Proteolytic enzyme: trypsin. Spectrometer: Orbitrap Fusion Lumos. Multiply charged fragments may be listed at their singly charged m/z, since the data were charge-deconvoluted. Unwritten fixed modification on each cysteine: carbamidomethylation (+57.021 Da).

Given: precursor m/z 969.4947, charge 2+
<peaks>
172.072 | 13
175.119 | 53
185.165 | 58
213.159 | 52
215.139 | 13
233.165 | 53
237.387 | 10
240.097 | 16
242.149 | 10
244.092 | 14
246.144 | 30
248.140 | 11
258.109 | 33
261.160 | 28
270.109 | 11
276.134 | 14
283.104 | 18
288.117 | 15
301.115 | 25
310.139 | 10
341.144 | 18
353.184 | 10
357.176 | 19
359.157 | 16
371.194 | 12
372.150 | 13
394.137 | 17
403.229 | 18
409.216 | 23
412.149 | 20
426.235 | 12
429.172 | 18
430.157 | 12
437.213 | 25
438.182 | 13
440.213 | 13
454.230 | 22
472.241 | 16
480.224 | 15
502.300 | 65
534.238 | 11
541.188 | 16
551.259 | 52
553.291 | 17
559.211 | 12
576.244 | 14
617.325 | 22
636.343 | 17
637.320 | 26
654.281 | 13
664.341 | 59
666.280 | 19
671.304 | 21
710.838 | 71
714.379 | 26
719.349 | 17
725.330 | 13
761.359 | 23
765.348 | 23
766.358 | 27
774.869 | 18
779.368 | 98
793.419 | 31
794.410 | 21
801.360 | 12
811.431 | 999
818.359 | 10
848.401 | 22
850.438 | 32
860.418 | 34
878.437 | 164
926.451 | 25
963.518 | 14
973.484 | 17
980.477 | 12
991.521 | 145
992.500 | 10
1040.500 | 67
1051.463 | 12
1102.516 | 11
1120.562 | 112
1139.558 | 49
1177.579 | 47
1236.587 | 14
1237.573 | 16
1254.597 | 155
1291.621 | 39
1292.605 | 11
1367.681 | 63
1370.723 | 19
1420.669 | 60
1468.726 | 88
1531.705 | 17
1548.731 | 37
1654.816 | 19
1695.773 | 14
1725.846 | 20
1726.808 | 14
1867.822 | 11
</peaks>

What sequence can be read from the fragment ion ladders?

The precursor at m/z 969.4947, charge 2+, has a neutral mass of 1936.975 Da.

y ions read from the C-terminal end; the starting point is water plus a proton (19.018):
y1 175.119: +156.101 = R
y3 403.229: +228.110 = a gap (could be D + L/I, or E + V, or M + P, in either order)
y4 502.300: +99.071 = V
y5 617.325: +115.025 = D
y6 714.379: +97.054 = P
y7 811.431: +97.052 = P
y8 926.451: +115.020 = D
y9 1040.500: +114.049 = N
y10 1139.558: +99.058 = V
y11 1254.597: +115.039 = tentatively D
y12 1367.681: +113.084 = L/I
y13 1468.726: +101.045 = T
y 1725.846: +257.120 = a gap (could be A + W, or E + K, or E + Q, in either order)
From the last y ion to the whole peptide (MH+): 212.14 = a gap (could be L/I + V, in either order)

So far the sequence reads <gap 212.14><gap 257.120>TL<gap 115.039>VNDPPDV<gap 228.110>R, with masses in place of the unread parts. L stands for leucine or isoleucine, which have the same mass.

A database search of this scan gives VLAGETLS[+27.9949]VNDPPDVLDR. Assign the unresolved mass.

212.14: VL, 212.152 by calculation
257.120: AGE, 257.101 by calculation
115.039: S[+27.9949], 115.027 by calculation
228.110: LD, 228.111 by calculation
The peptide's calculated mass is 1936.974 Da.

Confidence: 0.90
Ion assignments: y1 = 175.119; y3 = 403.229; y4 = 502.300; y5 = 617.325; y6 = 714.379; y7 = 811.431; y8 = 926.451; y9 = 1040.500; y10 = 1139.558; y11 = 1254.597; y12 = 1367.681; y13 = 1468.726; y16 = 1725.846; b2 = 213.159; y7-H2O = 793.419; y7-NH3 = 794.410; y11-H2O = 1236.587; y11-NH3 = 1237.573; b6-H2O = 553.291; a2 = 185.165; internal TL = 215.139; internal AGE-H2O = 240.097; internal LAG = 242.149; internal AGE = 258.109; internal GET-H2O = 270.109; internal GET = 288.117; internal DPP = 310.139; internal AGET = 359.157; internal LAGE = 371.194; internal PPDVLD = 637.320